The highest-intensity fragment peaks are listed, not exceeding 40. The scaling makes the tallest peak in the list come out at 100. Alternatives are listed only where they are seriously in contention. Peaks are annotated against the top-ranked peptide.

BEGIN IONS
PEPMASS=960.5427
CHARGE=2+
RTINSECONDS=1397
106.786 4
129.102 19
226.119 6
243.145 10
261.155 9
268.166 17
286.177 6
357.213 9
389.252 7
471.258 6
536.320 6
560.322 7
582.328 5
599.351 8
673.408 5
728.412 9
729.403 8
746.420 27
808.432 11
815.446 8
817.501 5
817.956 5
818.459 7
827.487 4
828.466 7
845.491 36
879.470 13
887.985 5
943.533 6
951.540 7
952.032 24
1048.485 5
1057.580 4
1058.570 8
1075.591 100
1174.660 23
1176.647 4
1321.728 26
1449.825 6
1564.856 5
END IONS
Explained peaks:
261.155  y2
389.252  y3
536.320  y4
808.432  y8
879.470  y9
1075.591  y11
1174.660  y12
1321.728  y13
1449.825  y14
817.956  y16++
286.177  b3
357.213  b4
471.258  b5
599.351  b6
746.420  b7
845.491  b8
129.102  y1-H2O
243.145  y2-H2O
1057.580  y11-H2O
1058.570  y11-NH3
268.166  b3-H2O
582.328  b6-NH3
728.412  b7-H2O
827.487  b8-H2O
828.466  b8-NH3
951.540  precursor-H2O++
952.032  precursor-NH3++
818.459  y16++ iso1
Proposed peptides:
* ATIANKFVPVAGGSAFKNK, very high
Modified residues: none; Elemental formula: C88H142N24O24; Calculated mass: 1919.0629 Da; Precursor error: +4.1 ppm; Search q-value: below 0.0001; From protein: Elongation factor G (fusA, B2UMU2); Organism: Akkermansia muciniphila; Neutral mass: 1919.071 Da; Order not fixed by the main ion series: A1-I3, P9-V10, G12-A15, N18-K19

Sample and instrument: Taxon: Akkermansia muciniphila ATCC BAA-835. Recorded for this sample: strain: MucT (ATCC BAA-835); material: cells; medium: basal medium; treatment: vehicle control; time: 21 h. Proteins were digested with trypsin. Instrument: Orbitrap Exploris 480 (fragmentation by HCD).